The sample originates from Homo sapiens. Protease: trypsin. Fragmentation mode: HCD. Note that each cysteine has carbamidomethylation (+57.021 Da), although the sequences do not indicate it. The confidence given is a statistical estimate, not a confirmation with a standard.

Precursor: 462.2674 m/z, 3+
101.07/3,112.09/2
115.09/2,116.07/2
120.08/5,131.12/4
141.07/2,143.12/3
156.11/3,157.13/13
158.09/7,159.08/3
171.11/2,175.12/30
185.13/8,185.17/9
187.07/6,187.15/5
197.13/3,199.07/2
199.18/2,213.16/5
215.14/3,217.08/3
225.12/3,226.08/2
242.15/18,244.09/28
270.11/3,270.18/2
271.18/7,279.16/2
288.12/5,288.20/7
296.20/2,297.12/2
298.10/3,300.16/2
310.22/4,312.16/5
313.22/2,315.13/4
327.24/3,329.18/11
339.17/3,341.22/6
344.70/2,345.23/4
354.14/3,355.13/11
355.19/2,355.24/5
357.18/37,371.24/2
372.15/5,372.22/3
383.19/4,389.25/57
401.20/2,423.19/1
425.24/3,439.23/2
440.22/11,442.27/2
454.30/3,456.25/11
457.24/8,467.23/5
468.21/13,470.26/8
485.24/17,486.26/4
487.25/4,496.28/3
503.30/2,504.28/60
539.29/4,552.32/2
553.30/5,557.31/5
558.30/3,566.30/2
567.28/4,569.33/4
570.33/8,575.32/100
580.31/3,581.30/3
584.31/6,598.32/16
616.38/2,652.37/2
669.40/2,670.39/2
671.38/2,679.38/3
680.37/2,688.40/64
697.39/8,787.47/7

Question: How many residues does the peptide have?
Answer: The peptide has 13 residues.

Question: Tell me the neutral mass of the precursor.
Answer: It is 1383.780 Da, since (m/z − 1.00728) × 3 gives that value.

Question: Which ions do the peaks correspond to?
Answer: {"y5": 575.32, "y6": 688.40, "y4": 504.28, "y3": 389.25, "b3": 357.18, "y1": 175.12, "int QD": 244.09, "b2": 242.15, "b5": 485.24, "b6": 598.32, "b5-NH3": 468.21, "int LA-CO": 157.13, "a3": 329.18, "int LV-CO": 185.17, "int LA": 185.13, "b7": 697.39, "a6": 570.33, "a5": 457.24, "y7": 787.47, "y2": 288.20, "y2-NH3": 271.18, "y1-NH3": 158.09, "int AGLV": 341.22, "int DA": 187.07, "int TL-CO": 187.15, "int QDAG": 372.15, "int ADT": 288.12, "b5-H2O": 467.23, "int LV": 213.16, "y5-H2O": 557.31, "y4-H2O": 486.26, "int QDA": 315.13, "y4-NH3": 487.25, "int DA-CO": 159.08, "int TL": 215.14, "b6-H2O": 580.31, "int ADT-H2O": 270.11, "int GL-CO": 143.12, "b7-H2O": 679.38, "int TL-H2O": 197.13, "b6-NH3": 581.30, "int DT": 217.08, "b3-H2O": 339.17, "Imm-Q": 101.07, "y3-NH3": 372.22, "b2-NH3": 225.12, "y6-H2O": 670.39, "y6-NH3": 671.38, "y6++": 344.70, "int GLV": 270.18, "y3-H2O": 371.24, "int LADT": 401.20, "a7": 669.40, "int LAD": 300.16, "int GL": 171.11, "y5-H2O++": 279.16, "int DT-H2O": 199.07, "Imm-R-NH3": 112.09, "b7-NH3": 680.37, "y8-NH3++": 442.27}

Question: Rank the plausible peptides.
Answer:
#1 IQDAGLVLADTLR (prob. 99%)

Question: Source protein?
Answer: Hydroxyacid-oxoacid transhydrogenase, mitochondrial (ADHFE1, Q8IWW8), residues 396 to 408.

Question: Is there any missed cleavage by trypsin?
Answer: Zero missed sites.

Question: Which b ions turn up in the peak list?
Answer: b2, b3, b5, b6 and b7.

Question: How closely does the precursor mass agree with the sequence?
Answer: The error is +5.9 ppm relative to the theoretical m/z of 462.2647.